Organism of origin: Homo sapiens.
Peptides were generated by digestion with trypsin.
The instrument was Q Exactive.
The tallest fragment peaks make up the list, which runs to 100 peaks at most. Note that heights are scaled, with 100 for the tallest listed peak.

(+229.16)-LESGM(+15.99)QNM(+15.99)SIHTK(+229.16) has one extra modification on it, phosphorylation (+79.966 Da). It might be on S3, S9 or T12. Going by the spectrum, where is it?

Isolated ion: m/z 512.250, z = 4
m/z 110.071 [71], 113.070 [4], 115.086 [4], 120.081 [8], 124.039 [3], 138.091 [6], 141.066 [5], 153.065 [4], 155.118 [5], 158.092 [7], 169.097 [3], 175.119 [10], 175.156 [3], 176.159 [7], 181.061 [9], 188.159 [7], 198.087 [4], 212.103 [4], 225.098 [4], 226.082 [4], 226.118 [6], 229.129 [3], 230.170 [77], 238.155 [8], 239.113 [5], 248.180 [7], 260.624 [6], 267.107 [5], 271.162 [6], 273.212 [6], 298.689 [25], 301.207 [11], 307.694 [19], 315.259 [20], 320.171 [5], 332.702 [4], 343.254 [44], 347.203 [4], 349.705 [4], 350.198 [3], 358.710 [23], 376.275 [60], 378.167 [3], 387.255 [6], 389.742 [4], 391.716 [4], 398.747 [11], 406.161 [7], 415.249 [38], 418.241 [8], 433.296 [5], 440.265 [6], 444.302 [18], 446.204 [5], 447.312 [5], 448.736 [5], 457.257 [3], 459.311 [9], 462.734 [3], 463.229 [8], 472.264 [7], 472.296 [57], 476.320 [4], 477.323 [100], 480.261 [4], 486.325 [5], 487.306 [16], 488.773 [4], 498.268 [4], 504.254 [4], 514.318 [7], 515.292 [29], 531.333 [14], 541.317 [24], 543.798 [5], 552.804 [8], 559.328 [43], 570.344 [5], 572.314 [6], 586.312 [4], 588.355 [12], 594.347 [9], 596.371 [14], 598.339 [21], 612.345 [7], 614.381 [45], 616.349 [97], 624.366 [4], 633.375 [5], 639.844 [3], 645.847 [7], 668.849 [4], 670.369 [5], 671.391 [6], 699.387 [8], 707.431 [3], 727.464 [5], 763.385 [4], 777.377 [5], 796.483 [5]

The modification sits at S9, so the peptide is (+229.16)-LESGM(+15.99)QNM(+15.99)S(+79.97)IHTK(+229.16). For y(3)^2 at 307.694, y(2) at 477.323 and y(3) at 614.381, S9 gives a match and placement on T12 gives none. The assignment to S9 agrees with b(3) at 559.328, b(4) at 616.349 and b(5) at 763.385, while the assignment to S3 does not.

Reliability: 99%
Marked peaks: 110.07 -> Imm-H, 230.17 -> whole tag, 239.11 -> internal-HT, 298.69 -> y(3)-H2O^2, 307.69 -> y(3)^2, 315.26 -> a(1), 343.25 -> b(1), 376.28 -> y(1), 398.75 -> y(5)-H3PO4^2, 444.30 -> a(2), 459.31 -> y(2)-H2O, 472.26 -> y(6)-H3PO4^2, 472.30 -> b(2), 477.32 -> y(2), 531.33 -> a(3), 541.32 -> b(3)-H2O, 559.33 -> b(3), 588.36 -> a(4), 596.37 -> y(3)-H2O, 598.34 -> b(4)-H2O, 614.38 -> y(3), 616.35 -> b(4), 699.39 -> b(5)-CH4SO, 727.46 -> y(4), 763.39 -> b(5), 796.48 -> y(5)-H3PO4